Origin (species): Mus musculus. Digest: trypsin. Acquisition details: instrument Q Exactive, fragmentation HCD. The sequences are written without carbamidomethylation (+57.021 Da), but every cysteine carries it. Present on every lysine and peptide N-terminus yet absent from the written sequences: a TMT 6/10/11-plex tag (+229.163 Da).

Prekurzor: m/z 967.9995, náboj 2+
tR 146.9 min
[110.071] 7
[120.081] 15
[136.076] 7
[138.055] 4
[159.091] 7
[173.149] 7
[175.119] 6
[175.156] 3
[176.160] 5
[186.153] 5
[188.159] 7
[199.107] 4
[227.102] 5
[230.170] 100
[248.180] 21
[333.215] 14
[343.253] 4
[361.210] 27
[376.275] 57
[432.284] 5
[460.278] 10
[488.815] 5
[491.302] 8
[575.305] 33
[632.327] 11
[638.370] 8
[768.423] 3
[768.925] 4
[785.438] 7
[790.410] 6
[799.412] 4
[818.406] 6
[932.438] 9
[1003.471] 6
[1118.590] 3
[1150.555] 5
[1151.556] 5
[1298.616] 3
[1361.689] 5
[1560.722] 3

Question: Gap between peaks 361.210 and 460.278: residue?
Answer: It works out to 99.068, which fits valine (V) (residue mass 99.068).

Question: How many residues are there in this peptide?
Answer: Number of residues: 12.

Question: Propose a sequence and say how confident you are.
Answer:
- MVDGWNAFFFDK - high

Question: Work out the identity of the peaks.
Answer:
230.17,tag ion
376.28,y1
575.31,b3
361.21,b1
120.08,imm. F
333.22,a1
632.33,b4
460.28,b2
638.37,y3
491.30,y2
159.09,imm. W
785.44,y4
790.41,a5
818.41,b5
432.28,a2
1151.56,b8 M+1
1150.56,b8